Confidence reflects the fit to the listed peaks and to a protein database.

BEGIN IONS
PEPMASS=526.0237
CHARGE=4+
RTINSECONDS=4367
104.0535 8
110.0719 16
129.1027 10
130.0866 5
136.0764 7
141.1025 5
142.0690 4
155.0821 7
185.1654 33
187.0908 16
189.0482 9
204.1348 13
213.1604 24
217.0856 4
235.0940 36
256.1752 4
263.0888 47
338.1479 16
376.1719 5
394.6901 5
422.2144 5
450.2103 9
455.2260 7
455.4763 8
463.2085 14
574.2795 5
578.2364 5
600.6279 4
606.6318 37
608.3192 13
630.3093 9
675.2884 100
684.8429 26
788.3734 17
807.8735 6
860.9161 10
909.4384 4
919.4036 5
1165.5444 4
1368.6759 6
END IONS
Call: VLAPGASHPGEEEGARLPEGK, highly likely, 90%
Chemical formula: C90H145N27O31
Calculated monoisotopic mass: 2100.0600 Da
Bonds covered: 5 of 20
From protein: Rab11 family-interacting protein 5 (RAB11FIP5, Q9BXF6)
Observed mass: 2100.066 Da
Order not shown by the fragments: V1-L2, G5-H8, P9-E19, G20-K21
Peak annotations:
110.0719 → H immonium
129.1027 → y1-H2O+
130.0866 → y1-NH3+
185.1654 → a2+
204.1348 → y2+
213.1604 → b2+
450.2103 → internal-PGASH
455.2260 → y18++++
455.4763 → y18++++ isotope
574.2795 → y17+++
606.6318 → y18+++
630.3093 → y19+++
684.8429 → y13++
788.3734 → y15-NH3++
860.9161 → y17++
909.4384 → y18++
1368.6759 → y13+

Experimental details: In terms of species, the sample is from Homo sapiens. Conditions of this sample: material: cultured cells; method: SILAC triplex (light, medium, heavy), Q Exactive HCD DDA; mixed cell types: embryonic stem cells, embryonic stem cell-derived MSC, bone marrow-derived MSC; extract: cytosolic protein fraction; fraction: 3. Digestion of the proteins employed trypsin. Fragmentation method: HCD.